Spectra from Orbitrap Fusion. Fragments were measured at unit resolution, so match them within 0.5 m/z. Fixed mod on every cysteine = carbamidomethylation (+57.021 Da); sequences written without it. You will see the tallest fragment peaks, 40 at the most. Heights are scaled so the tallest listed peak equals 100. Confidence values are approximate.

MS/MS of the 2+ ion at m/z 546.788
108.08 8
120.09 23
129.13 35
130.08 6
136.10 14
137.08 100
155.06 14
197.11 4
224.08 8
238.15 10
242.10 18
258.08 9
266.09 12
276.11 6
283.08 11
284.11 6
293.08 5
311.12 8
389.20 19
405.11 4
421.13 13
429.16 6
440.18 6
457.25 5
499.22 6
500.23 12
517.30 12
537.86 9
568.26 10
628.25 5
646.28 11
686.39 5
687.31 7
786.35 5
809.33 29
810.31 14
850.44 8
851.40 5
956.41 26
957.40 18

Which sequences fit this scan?
#1 K(+8)FYEQFSK(+8), probability 99%

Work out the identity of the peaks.
- 120.09: Imm-F
- 136.10: Imm-Y
- 137.08: y1-H2O
- 155.06: y1
- 224.08: y2-H2O
- 242.10: y2
- 266.09: b2-H2O
- 284.11: b2
- 389.20: y3
- 405.11: y6(2+)
- 429.16: b3-H2O
- 499.22: y4-H2O
- 500.23: y4-NH3
- 517.30: y4
- 537.86: p-H2O(2+)
- 628.25: y5-H2O
- 646.28: y5
- 686.39: b5-H2O
- 687.31: b5-NH3
- 809.33: y6
- 810.31: y6 iso1
- 851.40: b6
- 956.41: y7
- 957.40: y7 iso1

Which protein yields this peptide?
Heat shock protein HSP 90-alpha (HSP90AA1, P07900), residues 436 to 443.

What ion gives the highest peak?
The peak at m/z 137.08 belongs to y1-H2O, i.e. the last residue (K), charge 1+ after loss of water.